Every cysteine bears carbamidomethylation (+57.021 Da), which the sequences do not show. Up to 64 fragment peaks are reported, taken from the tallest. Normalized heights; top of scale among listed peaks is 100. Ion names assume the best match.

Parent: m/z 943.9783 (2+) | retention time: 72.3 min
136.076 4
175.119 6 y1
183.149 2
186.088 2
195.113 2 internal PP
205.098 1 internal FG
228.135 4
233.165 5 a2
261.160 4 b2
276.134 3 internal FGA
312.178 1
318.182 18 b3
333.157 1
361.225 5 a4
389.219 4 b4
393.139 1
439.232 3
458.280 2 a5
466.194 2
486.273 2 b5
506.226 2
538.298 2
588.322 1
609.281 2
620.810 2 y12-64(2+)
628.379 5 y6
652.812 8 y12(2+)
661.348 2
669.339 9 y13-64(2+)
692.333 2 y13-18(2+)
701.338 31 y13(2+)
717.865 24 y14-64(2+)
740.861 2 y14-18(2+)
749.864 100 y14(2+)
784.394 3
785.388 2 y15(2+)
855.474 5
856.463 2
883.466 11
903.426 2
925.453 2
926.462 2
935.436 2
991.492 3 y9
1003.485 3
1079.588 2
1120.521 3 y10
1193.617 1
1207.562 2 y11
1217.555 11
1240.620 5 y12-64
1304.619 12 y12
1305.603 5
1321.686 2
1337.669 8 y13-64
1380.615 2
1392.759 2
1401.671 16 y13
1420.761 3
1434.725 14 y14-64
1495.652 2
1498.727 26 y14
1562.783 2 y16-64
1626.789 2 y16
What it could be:
* IFGAPPPSESM(ox)EGPSLVR (99%)
Mods: oxidation on M11 | Elemental formula: C83H131N21O27S | Matched intensity: 78% | Cleavages seen: 10 of 17 | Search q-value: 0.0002 | Source protein: Activator of basal transcription 1 (ABT1, Q9ULW3)

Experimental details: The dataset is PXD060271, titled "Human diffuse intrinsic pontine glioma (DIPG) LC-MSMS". The origin of the sample is Homo sapiens. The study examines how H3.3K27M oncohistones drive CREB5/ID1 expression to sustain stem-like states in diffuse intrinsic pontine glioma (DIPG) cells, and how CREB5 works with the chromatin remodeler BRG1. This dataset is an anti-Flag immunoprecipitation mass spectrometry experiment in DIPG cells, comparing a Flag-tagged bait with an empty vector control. Experimental condition: material: cells; extract: anti-Flag immunoprecipitation. The peptides come from proteins digested with trypsin. These are HCD spectra acquired on Q Exactive HF.